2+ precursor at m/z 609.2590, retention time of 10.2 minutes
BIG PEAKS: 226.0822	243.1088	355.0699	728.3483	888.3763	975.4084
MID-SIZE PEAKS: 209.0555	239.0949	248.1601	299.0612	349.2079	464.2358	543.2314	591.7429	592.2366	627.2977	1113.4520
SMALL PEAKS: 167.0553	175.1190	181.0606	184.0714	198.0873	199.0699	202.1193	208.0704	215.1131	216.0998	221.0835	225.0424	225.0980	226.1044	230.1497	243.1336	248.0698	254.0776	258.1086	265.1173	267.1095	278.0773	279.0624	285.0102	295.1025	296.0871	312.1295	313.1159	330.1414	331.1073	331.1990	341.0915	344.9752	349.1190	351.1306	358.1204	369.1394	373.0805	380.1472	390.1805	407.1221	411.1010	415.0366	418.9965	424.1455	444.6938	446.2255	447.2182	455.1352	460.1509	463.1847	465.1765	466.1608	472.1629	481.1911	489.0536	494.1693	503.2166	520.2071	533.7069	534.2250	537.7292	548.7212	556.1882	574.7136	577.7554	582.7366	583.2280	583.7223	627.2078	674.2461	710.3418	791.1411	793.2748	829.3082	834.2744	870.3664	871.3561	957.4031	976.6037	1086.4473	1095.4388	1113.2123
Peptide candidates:
1. NQSC(+57.02)TYDTTK (0.99)
Calculated monoisotopic mass: 1216.5030 Da
Precursor mass error: +0.4 ppm
Matched intensity: 58%
Bonds covered: 7 of 9
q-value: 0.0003
Measured neutral mass: 1216.503 Da
Stretches of unproven order: N1-Q2, T9-K10
Peaks accounted for:
198.0873 → int QS-H2O
215.1131 → a2
216.0998 → int QS
225.0980 → b2-H2O
226.0822 → b2-NH3
230.1497 → y2-H2O
243.1088 → b2
248.0698 → int SC(+57.02)
248.1601 → y2
265.1173 → int TY
312.1295 → b3-H2O
313.1159 → b3-NH3
330.1414 → b3
331.1073 → int SC(+57.02)T-H2O
331.1990 → y3-H2O
349.1190 → int SC(+57.02)T
349.2079 → y3
380.1472 → int TYD
444.6938 → y7^2+
446.2255 → y4-H2O
464.2358 → y4
472.1629 → b4-H2O
481.1911 → int TYDT
543.2314 → y9-H2O^2+
627.2977 → y5
710.3418 → y6-H2O
728.3483 → y6
870.3664 → y7-H2O
871.3561 → y7-NH3
888.3763 → y7
957.4031 → y8-H2O
975.4084 → y8
1086.4473 → y9-NH3

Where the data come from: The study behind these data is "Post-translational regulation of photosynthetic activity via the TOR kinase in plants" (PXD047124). The sample comes from Nicotiana benthamiana. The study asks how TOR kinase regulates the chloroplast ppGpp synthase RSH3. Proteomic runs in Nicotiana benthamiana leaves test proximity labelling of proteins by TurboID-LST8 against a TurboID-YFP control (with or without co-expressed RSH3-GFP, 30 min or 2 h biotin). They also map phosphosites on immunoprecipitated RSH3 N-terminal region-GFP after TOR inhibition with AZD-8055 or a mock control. Experimental condition: material: leaf; treatment: biotin labelling; time: 2 h; extract: streptavidin enrichment of biotinylated proteins. Protein cleavage by trypsin. Mass spectrometer: Q Exactive. Fragmentation method: HCD.